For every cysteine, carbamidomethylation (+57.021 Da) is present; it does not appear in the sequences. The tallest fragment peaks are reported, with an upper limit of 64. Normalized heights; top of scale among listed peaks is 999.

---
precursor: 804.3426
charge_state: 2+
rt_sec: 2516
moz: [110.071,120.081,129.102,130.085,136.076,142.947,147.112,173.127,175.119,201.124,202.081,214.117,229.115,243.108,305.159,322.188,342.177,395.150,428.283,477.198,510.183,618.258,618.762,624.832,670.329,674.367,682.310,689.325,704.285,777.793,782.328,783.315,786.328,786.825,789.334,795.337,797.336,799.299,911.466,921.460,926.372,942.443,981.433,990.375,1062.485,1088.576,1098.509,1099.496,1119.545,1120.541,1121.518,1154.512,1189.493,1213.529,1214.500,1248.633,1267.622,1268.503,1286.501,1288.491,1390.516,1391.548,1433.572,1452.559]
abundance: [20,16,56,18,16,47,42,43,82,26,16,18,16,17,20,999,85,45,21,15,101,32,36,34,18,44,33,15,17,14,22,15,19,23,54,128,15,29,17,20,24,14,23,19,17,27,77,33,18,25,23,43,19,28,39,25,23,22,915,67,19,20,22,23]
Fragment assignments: imm. F = 120.081, a(2) = 173.127, y(1) = 175.119, b(2) = 201.124, y(2)-NH3 = 305.159, y(2) = 322.188, b(4) = 395.150, b(5) = 510.183, y(6) = 682.310, y(13)++ = 704.285, precursor-H2O++ = 795.337, b(8) = 797.336, b(9) = 926.372, y(10) = 1098.509, y(11) = 1213.529, b(13)-H2O = 1268.503, b(13) = 1286.501, b(14) = 1433.572
Peptide call: SLGDDISSETSGDFR and a sodium ion in place of a proton (+21.982 Da), position not fixed by the fragments (0.90)
Species: Mus musculus
Observed mass: 1606.671 Da

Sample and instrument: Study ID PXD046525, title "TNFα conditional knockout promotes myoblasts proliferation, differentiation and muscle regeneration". Sample origin: Mus musculus. The sample: material: primary myoblasts; genotype: floxed control (Tnf flox); time: 2 days differentiation; extract: cytoplasmic protein fraction. For digestion, trypsin was used. The peptide ions were fragmented by HCD; the mass spectrometer was Orbitrap Exploris 480.